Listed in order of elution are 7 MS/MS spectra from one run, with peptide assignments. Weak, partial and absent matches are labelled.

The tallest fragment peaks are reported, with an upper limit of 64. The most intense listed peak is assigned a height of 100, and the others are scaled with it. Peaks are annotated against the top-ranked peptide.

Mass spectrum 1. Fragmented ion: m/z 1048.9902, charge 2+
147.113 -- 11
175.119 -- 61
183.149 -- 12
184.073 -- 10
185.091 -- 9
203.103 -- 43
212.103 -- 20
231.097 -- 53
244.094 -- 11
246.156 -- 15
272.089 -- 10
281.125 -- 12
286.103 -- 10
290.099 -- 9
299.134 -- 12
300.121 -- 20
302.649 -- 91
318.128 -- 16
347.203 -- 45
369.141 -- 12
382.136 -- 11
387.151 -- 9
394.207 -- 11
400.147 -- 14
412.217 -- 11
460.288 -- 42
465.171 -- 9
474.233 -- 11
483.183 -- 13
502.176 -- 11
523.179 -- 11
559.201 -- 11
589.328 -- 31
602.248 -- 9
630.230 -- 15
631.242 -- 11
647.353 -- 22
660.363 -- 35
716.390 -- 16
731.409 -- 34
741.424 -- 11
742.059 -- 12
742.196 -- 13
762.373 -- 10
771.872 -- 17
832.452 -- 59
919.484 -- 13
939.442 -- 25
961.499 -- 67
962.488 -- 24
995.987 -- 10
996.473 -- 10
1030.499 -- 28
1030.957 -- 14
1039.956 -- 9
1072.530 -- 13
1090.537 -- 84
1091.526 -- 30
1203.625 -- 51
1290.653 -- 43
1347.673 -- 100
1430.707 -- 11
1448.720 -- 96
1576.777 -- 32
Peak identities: y1+ +R (175.119); y2+ +A (246.156); y3+ +T (347.203); y4+ +I (460.288); y5+ +E (589.328); y6+ +A (660.363); y7+ +A (731.409); y8+ +T (832.452); y9+ +E (961.499); y10+ +E (1090.537); y11+ +L (1203.625); y12+ +S (1290.653); y13+ +G (1347.673); y14+ +T (1448.720); y16+ +GA (1576.777); b2+ +TE (231.097); b3+ +S (318.128); y10-H2O+ (1072.530); y14-H2O+ (1430.707); b3-H2O+ (300.121); b4-H2O+ (387.151); b5-H2O+ (502.176); b6-H2O+ (559.201); b7-H2O+ (630.230); a2+ (203.103); int. DGA (244.094); int. SSD-H2O (272.089); int. SSD (290.099)
Candidate sequences:
* TESSDGATGSLEETAAEITAR picked at isotope +1	0.99
Share of listed intensity explained: 64%; Bonds covered: 17 of 20; Protein match: Dehydrogenase:reductase SDR family (EmuJ_000410100, A0A068XWW4); Order not shown by the fragments: T1-E2, S4-D5, G6-A7

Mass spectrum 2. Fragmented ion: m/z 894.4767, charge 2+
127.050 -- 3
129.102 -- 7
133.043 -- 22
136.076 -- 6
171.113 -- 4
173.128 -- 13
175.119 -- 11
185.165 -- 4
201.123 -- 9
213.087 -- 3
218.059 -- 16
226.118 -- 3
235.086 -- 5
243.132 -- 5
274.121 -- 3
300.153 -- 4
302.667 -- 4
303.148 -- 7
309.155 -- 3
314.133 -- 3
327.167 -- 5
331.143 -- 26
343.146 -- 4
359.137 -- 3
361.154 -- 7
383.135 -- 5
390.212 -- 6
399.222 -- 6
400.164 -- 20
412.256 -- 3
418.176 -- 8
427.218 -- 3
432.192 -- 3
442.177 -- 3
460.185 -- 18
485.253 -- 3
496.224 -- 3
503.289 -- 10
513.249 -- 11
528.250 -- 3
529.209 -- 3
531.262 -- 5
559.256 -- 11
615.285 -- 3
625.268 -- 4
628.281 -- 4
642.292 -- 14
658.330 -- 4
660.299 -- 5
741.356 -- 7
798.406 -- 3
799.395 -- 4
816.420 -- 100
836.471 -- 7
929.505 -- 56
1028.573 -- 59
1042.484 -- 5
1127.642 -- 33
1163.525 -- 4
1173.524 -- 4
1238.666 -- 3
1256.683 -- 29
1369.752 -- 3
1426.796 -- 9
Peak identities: y1+ +R (175.119); y4+ +GGT (390.212); y5+ +I (503.289); y8+ +PSE (816.420); y9+ +L (929.505); y10+ +V (1028.573); y11+ +V (1127.642); y12+ +E (1256.683); y14+ +GL (1426.796); b2+ +SI (201.123); b3+ +C[Carbamidomethyl] (361.154); b4+ +G (418.176); b5+ +L (531.262); b6+ +E (660.299); y8-H2O+ (798.406); y8-NH3+ (799.395); y12-H2O+ (1238.666); b3-H2O+ (343.146); b4-H2O+ (400.164); b5-H2O+ (513.249); b6-H2O+ (642.292); b7-H2O+ (741.356); a2+ (173.128); int. GL (171.113); int. C[Carbamidomethyl]G (218.059); int. LE (243.132); int. IC[Carbamidomethyl] (274.121); int. GLE (300.153); int. PSE (314.133); int. IC[Carbamidomethyl]G (331.143); int. GLEV (399.222); int. LPSE (427.218); int. C[Carbamidomethyl]GLE (460.185); imm. C(cam) (133.043)
Candidate sequences:
* SIC[Carbamidomethyl]GLEVVLPSEIGGTR picked at isotope +1	0.99
Share of listed intensity explained: 81%; Bonds covered: 11 of 16; Protein match: Ankyrin: unc (EmuJ_001107000, A0A068YJ55); Order not shown by the fragments: S1-I2, P10-E12, G14-T16

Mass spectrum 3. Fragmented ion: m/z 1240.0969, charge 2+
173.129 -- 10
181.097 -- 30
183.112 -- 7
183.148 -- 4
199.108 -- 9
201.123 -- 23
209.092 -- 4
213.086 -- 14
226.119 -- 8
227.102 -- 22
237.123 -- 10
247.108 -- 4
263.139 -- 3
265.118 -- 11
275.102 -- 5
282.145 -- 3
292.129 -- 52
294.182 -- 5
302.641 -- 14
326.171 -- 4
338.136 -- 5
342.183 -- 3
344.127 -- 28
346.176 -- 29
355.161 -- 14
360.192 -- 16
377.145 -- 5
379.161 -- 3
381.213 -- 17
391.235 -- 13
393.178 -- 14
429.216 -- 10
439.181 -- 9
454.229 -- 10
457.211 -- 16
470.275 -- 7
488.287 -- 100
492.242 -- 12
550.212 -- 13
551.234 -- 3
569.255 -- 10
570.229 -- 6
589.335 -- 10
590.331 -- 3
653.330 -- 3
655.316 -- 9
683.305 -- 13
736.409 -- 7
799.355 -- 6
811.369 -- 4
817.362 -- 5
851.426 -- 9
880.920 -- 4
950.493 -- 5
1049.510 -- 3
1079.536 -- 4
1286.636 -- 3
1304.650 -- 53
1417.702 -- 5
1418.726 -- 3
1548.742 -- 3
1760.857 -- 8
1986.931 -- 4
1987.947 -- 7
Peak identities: y2+ +FK (294.182); y3+ +P (391.235); y4+ +P (488.287); y5+ +T (589.335); y6+ +F (736.409); y7+ +D (851.426); y8+ +V (950.493); y9+ +E (1079.536); y11+ +PQ (1304.650); y15+ (1760.857); y15++ (880.920); y17+ +PE (1986.931); b2+ +VT (201.123); b4+ +YQ (492.242); y4-H2O+ (470.275); y11-H2O+ (1286.636); y18-NH3++ (1049.510); b2-H2O+ (183.112); b3-H2O+ (346.176); a2+ (173.129); int. TP-H2O (181.097); int. TP (199.108); int. PE-H2O (209.092); int. PD (213.086); int. QP (226.119); int. PE (227.102); int. TY-CO (237.123); int. TY-H2O (247.108); int. TY (265.118); int. YQ (292.129); int. MLP (342.183); int. PDM (344.127); int. QPE (355.161); int. TYQ (393.178); int. PEPD (439.181); int. PQEV (454.229); int. PDML (457.211); int. PQEVD (569.255); int. PEPDML (683.305); y17+ iso1 (1987.947)
Candidate sequences:
* VTYQPEPDMLPQEVDFTPPFK picked at isotope +1	0.99
Share of listed intensity explained: 80%; Bonds covered: 12 of 20; Protein match: Lysine--tRNA ligase (A0A068Y2T6); Order not shown by the fragments: V1-T2, Y3-Q4, P5-E6, P7-L10, P11-Q12, F20-K21

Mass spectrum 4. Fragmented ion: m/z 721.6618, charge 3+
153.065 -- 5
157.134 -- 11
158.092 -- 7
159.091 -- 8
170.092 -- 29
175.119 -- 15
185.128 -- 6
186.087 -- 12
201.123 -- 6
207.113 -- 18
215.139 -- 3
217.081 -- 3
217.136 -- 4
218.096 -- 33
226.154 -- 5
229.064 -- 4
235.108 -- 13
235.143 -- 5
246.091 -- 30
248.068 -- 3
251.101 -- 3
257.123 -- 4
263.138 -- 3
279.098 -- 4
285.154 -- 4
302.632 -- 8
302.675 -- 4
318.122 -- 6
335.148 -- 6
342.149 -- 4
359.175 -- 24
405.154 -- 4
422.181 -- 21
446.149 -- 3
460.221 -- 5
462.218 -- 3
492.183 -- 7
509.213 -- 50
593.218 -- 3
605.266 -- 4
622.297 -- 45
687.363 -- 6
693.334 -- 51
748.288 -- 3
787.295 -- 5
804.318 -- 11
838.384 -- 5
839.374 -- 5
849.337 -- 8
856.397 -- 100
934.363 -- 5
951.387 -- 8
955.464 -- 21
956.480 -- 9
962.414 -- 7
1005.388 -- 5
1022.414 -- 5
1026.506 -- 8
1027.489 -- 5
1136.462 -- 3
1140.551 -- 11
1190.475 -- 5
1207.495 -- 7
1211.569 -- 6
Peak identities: y1+ +R (175.119); y2+ +C[Carbamidomethyl] (335.148); y3+ +S (422.181); y4+ +S (509.213); y5+ +L (622.297); y6+ +A (693.334); y7+ +Y (856.397); y8+ +V (955.464); y9+ +A (1026.506); y10+ +N (1140.551); y11+ +A (1211.569); b2+ +NM (246.091); b3+ +L (359.175); b4+ +T (460.221); b7+ +DDN (804.318); b8+ +F (951.387); b9+ +A (1022.414); b10+ +N (1136.462); b11+ +A (1207.495); y1-NH3+ (158.092); y2-NH3+ (318.122); y3-NH3+ (405.154); y4-NH3+ (492.183); y5-NH3+ (605.266); y7-H2O+ (838.384); y7-NH3+ (839.374); b2-NH3+ (229.064); b3-NH3+ (342.149); b7-NH3+ (787.295); b8-NH3+ (934.363); b9-NH3+ (1005.388); b11-NH3+ (1190.475); a2+ (218.096); int. AL-CO (157.134); int. AL (185.128); int. AN (186.087); int. LS (201.123); int. YA-CO (207.113); int. LT (215.139); int. TD (217.081); int. YA (235.108); int. VY-CO (235.143); int. SC[Carbamidomethyl] (248.068); int. ANA (257.123); int. VY (263.138); int. NAV (285.154); int. TDDN (446.149)
Candidate sequences:
* NMLTDDNFANAVYALSSC[Carbamidomethyl]R picked at isotope +1	0.99
Share of listed intensity explained: 84%; Bonds covered: 15 of 18; Protein match: Fimbrin (EmuJ_000786800, A0A068Y664); Order not shown by the fragments: N1-M2, D5-N7

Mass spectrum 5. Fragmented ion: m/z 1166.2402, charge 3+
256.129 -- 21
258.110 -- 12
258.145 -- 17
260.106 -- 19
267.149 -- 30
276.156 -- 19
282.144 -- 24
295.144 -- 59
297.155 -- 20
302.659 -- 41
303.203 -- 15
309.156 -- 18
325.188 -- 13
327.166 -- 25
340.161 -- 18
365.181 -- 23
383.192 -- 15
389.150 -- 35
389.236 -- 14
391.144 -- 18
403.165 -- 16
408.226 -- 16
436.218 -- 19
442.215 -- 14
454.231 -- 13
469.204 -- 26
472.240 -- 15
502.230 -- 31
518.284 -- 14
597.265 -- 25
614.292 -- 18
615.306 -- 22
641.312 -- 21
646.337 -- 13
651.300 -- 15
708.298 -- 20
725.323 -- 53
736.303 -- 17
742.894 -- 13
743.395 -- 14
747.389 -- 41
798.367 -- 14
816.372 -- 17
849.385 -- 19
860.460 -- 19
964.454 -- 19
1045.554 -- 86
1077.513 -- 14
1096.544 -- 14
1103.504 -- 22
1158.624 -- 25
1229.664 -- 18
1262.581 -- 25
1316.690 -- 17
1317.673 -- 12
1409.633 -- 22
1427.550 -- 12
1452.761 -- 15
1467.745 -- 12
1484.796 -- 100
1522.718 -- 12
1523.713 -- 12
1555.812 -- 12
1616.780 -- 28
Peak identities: y2+ +EK (276.156); y3+ +I (389.236); y4+ +E (518.284); y5+ +Q (646.337); y6+ +T (747.389); y7+ +L (860.460); y9+ +GQ (1045.554); y10+ +L (1158.624); y11+ +A (1229.664); y12+ +S (1316.690); y14+ +PA (1484.796); y14++ (742.894); y15+ +A (1555.812); b2+ +FF (295.144); b3+ +I (408.226); b6+ +C[Carbamidomethyl]TF (816.372); y2-H2O+ (258.145); y14-NH3+ (1467.745); b5-H2O+ (651.300); b6-H2O+ (798.367); a2+ (267.149); int. PAS (256.129); int. QPT-H2O (309.156); int. QPT (327.166); int. PNQ (340.161); int. PNQE (469.204); int. LTQE (472.240); int. PNQEQQ (725.323); y14++ iso1 (743.395)
Candidate sequences:
* FFIC[Carbamidomethyl]TFPNQEQQPTTTAPASALGQLTQEIEK picked at isotope +1	0.75
* FFIC[Carbamidomethyl]TFPN[Deamidated]QEQQPTTTAPASALGQLTQEIEK	0.10
The 1 Da shift has two readings: isotope or deamidation.
Protein match: Vesicle associated membrane protein vamp (EmuJ_001122200, A0A068YJK7)

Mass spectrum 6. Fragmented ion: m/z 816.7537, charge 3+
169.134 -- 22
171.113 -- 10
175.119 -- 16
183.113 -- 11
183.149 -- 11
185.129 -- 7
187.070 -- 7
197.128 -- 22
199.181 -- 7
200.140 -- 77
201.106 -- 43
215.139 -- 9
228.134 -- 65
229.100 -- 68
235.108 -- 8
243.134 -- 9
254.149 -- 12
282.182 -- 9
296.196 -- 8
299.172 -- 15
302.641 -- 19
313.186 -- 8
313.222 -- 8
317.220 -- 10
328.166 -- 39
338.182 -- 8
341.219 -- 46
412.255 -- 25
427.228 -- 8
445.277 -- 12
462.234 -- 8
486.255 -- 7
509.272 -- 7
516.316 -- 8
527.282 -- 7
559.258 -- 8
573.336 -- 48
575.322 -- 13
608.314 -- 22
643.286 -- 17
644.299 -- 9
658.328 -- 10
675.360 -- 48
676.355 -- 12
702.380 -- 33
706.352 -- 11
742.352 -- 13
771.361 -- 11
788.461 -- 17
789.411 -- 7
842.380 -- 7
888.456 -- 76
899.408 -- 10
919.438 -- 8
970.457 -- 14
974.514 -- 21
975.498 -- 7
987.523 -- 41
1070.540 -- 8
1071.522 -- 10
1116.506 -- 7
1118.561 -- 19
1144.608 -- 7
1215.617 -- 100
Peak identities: y3+ +AVK (317.220); y4+ +Q (445.277); y5+ +A (516.316); y6+ +G (573.336); y7+ +E (702.380); y8+ +W (888.456); y9+ +V (987.523); y10+ +M (1118.561); y11+ +P (1215.617); y11++ (608.314); b2+ +NL (228.134); b3+ +I (341.219); b4+ +A (412.255); b5+ +Y (575.322); b6+ +M (706.352); b9-H2O+ (919.438); a2+ (200.140); a3+ (313.222); int. PV-CO (169.134); int. AV (171.113); int. IA (185.129); int. EG (187.070); int. PV (197.128); int. PM-CO (201.106); int. PM (229.100); int. AY (235.108); int. GPV (254.149); int. PVV (296.196); int. QAV (299.172); int. VPM (328.166)
Candidate sequences:
* NLIAYMSSGPVVPMVWEGAQAVK picked at isotope +1	0.99
Share of listed intensity explained: 70%; Bonds covered: 14 of 22; Protein match: nucleoside-diphosphate kinase (EmuJ_001117000, A0A068YML6); Order not shown by the fragments: N1-L2, S7-V12, A21-K23

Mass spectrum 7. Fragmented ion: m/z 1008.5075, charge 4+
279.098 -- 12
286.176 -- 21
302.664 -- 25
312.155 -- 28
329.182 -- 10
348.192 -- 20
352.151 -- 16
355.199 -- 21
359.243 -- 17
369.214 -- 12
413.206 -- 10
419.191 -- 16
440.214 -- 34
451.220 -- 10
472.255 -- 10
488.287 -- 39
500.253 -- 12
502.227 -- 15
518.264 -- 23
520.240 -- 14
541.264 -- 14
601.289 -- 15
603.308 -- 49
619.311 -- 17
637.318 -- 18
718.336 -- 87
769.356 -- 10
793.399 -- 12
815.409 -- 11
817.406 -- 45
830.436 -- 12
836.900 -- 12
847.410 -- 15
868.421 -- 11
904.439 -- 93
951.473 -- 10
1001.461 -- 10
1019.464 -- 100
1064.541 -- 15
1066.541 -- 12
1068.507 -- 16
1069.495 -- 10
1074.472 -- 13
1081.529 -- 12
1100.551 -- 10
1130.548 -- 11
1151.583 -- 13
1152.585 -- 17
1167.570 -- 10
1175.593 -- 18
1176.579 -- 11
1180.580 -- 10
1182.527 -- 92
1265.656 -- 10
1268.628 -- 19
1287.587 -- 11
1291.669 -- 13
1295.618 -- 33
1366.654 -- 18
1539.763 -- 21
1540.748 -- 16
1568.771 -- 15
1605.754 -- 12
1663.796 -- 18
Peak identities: y3+ +ALR (359.243); y4+ +E (488.287); y5+ +D (603.308); y6+ +D (718.336); y7+ +V (817.406); y8+ +S (904.439); y9+ +D (1019.464); y10+ +Y (1182.527); y11+ +L (1295.618); y12+ +A (1366.654); y15+ +PSL (1663.796); y28+++ (1066.541); b3+ +SVV (286.176); b6+ +SYT (637.318); y9-H2O+ (1001.461); y21-H2O++ (1176.579); b4-H2O+ (355.199); b5-H2O+ (518.264); b6-H2O+ (619.311); b21-NH3++ (1175.593); int. YD (279.098); int. PVD (312.155); int. ALY (348.192); int. SYT (352.151); int. APSL (369.214); int. TPVD (413.206); int. PVDQ (440.214); int. VSYT (451.220); int. PIFN (472.255)
Candidate sequences:
* SVVSYTPVDQPIFNLEQLQHAPSLALYDSVDDEALR picked at isotope +1	0.80
* SVVSYTPVDQPIFN[Deamidated]LEQLQHAPSLALYDSVDDEALR	0.05
The 1 Da shift has two readings: isotope or deamidation.
Protein match: ATP synthase subunit gamma, mitochondrial (EmuJ_000115600, A0A087VYT8)

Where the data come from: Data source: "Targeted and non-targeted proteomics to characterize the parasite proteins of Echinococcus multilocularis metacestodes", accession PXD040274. The sample under study is from Echinococcus multilocularis. Sample conditions: material: metacestode vesicle tissue; method: nanoLC C18, Q Exactive, data-dependent label-free. Digestion was done with trypsin. Spectra were acquired by HCD fragmentation.